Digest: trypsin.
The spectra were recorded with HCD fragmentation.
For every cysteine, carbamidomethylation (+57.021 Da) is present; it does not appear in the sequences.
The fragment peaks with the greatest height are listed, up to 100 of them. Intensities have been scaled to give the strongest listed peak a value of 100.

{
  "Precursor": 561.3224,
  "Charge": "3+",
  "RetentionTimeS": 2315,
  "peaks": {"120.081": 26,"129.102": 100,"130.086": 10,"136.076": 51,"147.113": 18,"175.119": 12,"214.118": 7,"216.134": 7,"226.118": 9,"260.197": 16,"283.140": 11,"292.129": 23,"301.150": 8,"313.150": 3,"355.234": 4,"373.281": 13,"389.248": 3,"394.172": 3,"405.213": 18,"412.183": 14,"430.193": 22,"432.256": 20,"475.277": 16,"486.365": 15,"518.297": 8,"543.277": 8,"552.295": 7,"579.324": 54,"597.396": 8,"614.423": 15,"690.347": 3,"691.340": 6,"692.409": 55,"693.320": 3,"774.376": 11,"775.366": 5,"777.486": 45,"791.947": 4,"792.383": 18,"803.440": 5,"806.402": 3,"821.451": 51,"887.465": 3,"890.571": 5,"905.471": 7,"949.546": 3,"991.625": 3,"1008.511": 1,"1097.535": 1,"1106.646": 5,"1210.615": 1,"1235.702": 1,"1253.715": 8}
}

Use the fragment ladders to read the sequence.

From precursor m/z 561.3224 and charge 3+, the neutral mass comes to 1680.945 Da.

y ions: C-terminus first, starting mass water plus a proton (19.018):
y1 147.113: +128.095 = K
y2 260.197: +113.084 = L/I
y3 373.281: +113.084 = L/I
y4 486.365: +113.084 = L/I
y5 614.423: +128.058 = Q
y6 777.486: +163.063 = Y
y7 890.571: +113.085 = L/I
y8 991.625: +101.054 = T
y9 1106.646: +115.021 = D
y10 1253.715: +147.069 = F
Beyond the last y ion, up to the whole peptide (MH+): 428.24 = unidentified residues

b ladder, read from the N-terminal end, beginning with a proton (1.007):
b2 214.118: +213.111 = possibly G + R, or N + V (order not shown)
b3 301.150: +87.032 = S
b? 691.340: +390.190 = unidentified residues
b? 792.383: +101.043 = T
b? 905.471: +113.088 = L/I

Between the cleavages of b 301.150 and y 1253.715, by the precursor mass: 128.09 = K

These singly charged ions give only part of the sequence: <213.111>SKFDTLYQLLLK. Read L as L or I.

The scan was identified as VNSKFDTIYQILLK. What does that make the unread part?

213.111 = VN (calculated 213.111)
Whole peptide: calculated 1680.945 Da, measured 1680.945.

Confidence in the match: near certain, 99%
Fragment matches:
y1: 147.113
y2: 260.197
y3: 373.281
y4: 486.365
y5: 614.423
y6: 777.486
y6^2: 389.248
y7: 890.571
y8: 991.625
y9: 1106.646
y10: 1253.715
y13^2: 791.947
b2: 214.118
b3: 301.150
b6: 691.340
b7: 792.383
b8: 905.471
y1-18: 129.102
y1-17: 130.086
y5-17: 597.396
y10-18: 1235.702
b3-18: 283.140
b7-18: 774.376
b7-17: 775.366
b8-18: 887.465
int SK: 216.134
int YQ: 292.129
int QIL: 355.234
int IYQ: 405.213
int IYQI: 518.297
immonium F: 120.081
immonium Y: 136.076